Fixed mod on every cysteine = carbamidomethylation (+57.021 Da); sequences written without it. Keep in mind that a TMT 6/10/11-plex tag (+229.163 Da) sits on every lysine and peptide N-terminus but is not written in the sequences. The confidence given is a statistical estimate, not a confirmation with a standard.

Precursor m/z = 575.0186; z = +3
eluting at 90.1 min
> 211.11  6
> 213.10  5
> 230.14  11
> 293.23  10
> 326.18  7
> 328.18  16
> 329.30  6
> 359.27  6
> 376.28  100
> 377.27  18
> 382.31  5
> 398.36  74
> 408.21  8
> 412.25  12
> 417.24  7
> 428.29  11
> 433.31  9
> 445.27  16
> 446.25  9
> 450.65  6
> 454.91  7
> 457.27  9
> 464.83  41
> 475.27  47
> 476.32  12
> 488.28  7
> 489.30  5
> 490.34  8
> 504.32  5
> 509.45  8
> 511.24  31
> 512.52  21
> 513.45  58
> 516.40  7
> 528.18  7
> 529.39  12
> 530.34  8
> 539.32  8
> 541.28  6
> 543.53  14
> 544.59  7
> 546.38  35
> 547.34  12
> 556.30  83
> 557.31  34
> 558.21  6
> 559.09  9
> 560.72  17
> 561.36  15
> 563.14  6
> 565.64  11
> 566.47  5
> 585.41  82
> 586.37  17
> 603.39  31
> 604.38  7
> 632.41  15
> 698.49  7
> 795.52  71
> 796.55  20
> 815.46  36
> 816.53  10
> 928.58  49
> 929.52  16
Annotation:
488.28,y4+
585.41,y5+ +P
293.23,y5++
698.49,y6+ +L
795.52,y7+ +P
398.36,y7++
454.91,y8++ +L
512.52,y9++ +D
490.34,b2+ +M(ox)I
603.39,b3+ +L
815.46,b5+ +PD
928.58,b6+ +L
464.83,b6++
513.45,b7++ +P
560.72,y10++ or b8-H2O++
586.37,y5+ isotope
604.38,b3+ isotope
796.55,y7+ isotope
816.53,b5+ isotope
929.52,b6+ isotope
Best hit: M(ox)ILPDLPLPTVIR [confident, 99%]
Molecular formula: C77[13C]4H140N17[15N]O20S; Theoretical neutral mass: 1722.0317 Da; Matched intensity: 47%; Backbone bonds with an ion: 8 of 12; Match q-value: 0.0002; Protein match: HNH nuclease (Synpcc7942_2202, Q31L37); Position in protein: 40-52; Taxon: Synechococcus elongatus; Measured neutral mass: 1722.034 Da; Order taken from the database: M1-I2, T10-R13

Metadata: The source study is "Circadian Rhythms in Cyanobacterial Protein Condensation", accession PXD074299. Organism of origin: Synechococcus elongatus PCC 7942 = FACHB-805. The study asks how the circadian clock controls glycogen metabolism in the cyanobacterium Synechococcus elongatus PCC 7942, focusing on rhythmic condensation of glycogen synthase GlgA. Cells collected at dawn and dusk were separated into insoluble pellet and soluble supernatant fractions, and their proteomes were compared by TMT-labelled quantitative proteomics. The sample: strain: PCC 7942; time: dusk; extract: insoluble pellet fraction. The peptides come from proteins digested with trypsin. Peptides were fragmented with CID and the spectra were recorded on Orbitrap Fusion Lumos. Fragment tolerance: 0.5 m/z.